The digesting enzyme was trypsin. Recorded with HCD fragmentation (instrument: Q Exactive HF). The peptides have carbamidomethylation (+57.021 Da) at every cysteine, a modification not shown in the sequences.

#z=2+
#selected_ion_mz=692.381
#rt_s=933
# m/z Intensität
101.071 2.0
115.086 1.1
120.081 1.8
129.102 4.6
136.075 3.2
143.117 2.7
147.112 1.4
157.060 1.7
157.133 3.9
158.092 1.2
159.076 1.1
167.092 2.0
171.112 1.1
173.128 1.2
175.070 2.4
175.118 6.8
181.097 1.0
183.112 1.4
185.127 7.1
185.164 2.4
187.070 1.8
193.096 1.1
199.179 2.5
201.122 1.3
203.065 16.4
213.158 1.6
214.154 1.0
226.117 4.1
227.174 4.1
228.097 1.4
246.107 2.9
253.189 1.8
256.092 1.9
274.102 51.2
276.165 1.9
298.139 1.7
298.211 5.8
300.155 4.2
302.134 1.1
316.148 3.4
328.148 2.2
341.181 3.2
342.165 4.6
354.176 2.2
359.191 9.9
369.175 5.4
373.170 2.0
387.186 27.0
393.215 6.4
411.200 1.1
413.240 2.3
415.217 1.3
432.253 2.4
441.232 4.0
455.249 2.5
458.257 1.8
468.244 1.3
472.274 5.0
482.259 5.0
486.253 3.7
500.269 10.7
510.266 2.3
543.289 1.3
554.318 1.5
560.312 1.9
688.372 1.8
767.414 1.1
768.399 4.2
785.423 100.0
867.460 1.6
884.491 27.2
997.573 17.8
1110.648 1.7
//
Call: SDALLVPQQGVTR
Match confidence: 99%
Competing matches: -
PTMs: none
Formula: C59H102N18O20
Calculated monoisotopic mass: 1382.7518 Da
Intensity explained: 86%
Backbone bonds with an ion: 10 of 12
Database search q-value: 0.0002
Precursor neutral mass: 1382.747 Da
Marked peaks:
- 101.071: Q immonium
- 157.133: int. AL-CO
- 158.092: y1-NH3
- 159.076: int. DA-CO
- 173.128: int. VT-CO
- 175.070: a2
- 175.118: y1
- 183.112: int. VT-H2O
- 185.127: int. AL
- 185.164: int. LV-CO
- 187.070: int. DA
- 199.179: int. LL-CO
- 201.122: int. VT
- 203.065: b2
- 213.158: int. LV
- 226.117: int. PQ
- 227.174: int. LL
- 246.107: a3
- 256.092: b3-H2O
- 274.102: b3
- 276.165: y2
- 298.211: int. ALL
- 300.155: int. DAL
- 354.176: int. PQQ
- 359.191: a4
- 369.175: b4-H2O
- 387.186: b4
- 393.215: y7++
- 411.200: int. PQQG
- 413.240: int. DALL
- 432.253: y4
- 472.274: a5
- 482.259: b5-H2O
- 500.269: b5
- 510.266: int. PQQGV
- 543.289: y5-NH3
- 560.312: y5
- 688.372: y6
- 767.414: y7-H2O
- 768.399: y7-NH3
- 785.423: y7
- 867.460: y8-NH3
- 884.491: y8
- 997.573: y9
- 1110.648: y10